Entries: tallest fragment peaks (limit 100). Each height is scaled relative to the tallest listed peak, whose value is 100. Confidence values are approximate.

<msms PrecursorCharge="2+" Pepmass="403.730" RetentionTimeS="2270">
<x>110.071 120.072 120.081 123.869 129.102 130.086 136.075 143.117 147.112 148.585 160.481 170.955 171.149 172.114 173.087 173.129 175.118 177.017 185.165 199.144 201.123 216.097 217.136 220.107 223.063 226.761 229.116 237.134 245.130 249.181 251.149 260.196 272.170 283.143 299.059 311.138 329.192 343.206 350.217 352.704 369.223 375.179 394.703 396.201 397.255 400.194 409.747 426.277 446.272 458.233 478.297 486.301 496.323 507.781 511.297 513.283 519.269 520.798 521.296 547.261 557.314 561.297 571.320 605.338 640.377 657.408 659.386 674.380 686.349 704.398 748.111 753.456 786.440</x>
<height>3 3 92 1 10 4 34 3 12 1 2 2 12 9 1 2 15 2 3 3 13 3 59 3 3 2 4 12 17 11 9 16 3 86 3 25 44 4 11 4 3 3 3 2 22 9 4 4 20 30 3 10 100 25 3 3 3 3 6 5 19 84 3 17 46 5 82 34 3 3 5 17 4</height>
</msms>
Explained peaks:
  110.071 immonium H
  120.081 immonium F
  129.102 y1-H2O
  130.086 y1-NH3
  136.075 immonium Y
  147.112 y1
  237.134 int VH
  251.149 int HI
  260.196 y2
  283.143 a2
  311.138 b2
  350.217 int VHI
  397.255 y3
  400.194 int YVH
  496.323 y4
  513.283 int YVHI
  519.269 a4
  547.261 b4
  659.386 y5
Candidates: {"FYVHIK": "80%", "FYVHLK": "15%"}
The I/L forms fit the peaks equally well.

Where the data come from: Organism(s): Homo sapiens. Digestion: trypsin. Peptides were fragmented with HCD.